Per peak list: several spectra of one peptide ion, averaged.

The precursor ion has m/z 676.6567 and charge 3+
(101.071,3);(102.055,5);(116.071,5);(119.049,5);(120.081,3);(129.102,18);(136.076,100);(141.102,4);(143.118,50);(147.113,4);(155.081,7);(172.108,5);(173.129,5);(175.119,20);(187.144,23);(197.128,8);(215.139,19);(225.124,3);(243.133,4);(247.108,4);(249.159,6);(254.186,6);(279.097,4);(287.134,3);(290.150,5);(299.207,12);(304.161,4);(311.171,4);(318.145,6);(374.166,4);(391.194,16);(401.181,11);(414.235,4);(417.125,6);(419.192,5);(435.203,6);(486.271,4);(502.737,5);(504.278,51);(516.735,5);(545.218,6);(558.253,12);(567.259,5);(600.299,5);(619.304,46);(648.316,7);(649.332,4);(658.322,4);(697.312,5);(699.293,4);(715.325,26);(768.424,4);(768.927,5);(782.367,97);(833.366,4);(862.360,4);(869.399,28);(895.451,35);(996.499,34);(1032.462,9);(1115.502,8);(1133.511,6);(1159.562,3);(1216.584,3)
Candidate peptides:
* [Carbamidomethyl]-LKDGEDPGYTLYDLSER | 65%
* LK[Carbamidomethyl]DGEDPGYTLYDLSER | 30%
Marked peaks (first sequence): 175.12 y1, 304.16 y2, 391.19 y3, 504.28 y4, 619.30 y5, 782.37 y6, 895.45 y7, 996.50 y8, 1159.56 y9, 1216.58 y10, 299.21 b2, 414.24 b3, 600.30 b5, 715.33 b6, 869.40 b8, 435.20 b8^2+, 1032.46 b9, 516.74 b9^2+, 1133.51 b10, 567.26 b10^2+, 287.13 y2-NH3, 374.17 y3-NH3, 486.27 y4-H2O, 648.32 y11-H2O^2+, 141.10 b2-H2O^2+, 697.31 b6-H2O, 1115.50 b10-H2O, 558.25 b10-H2O^2+, 143.12 a1, 155.08 int(PG), 187.14 int(TL-CO), 197.13 int(TL-H2O), 215.14 int(TL), 279.10 int(YD), 318.15 int(PGY), 417.13 int(DGED), 419.19 int(PGYT), 102.06 immonium E, 136.08 immonium Y

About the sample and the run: Biological source: Escherichia coli. The fragments were produced by HCD.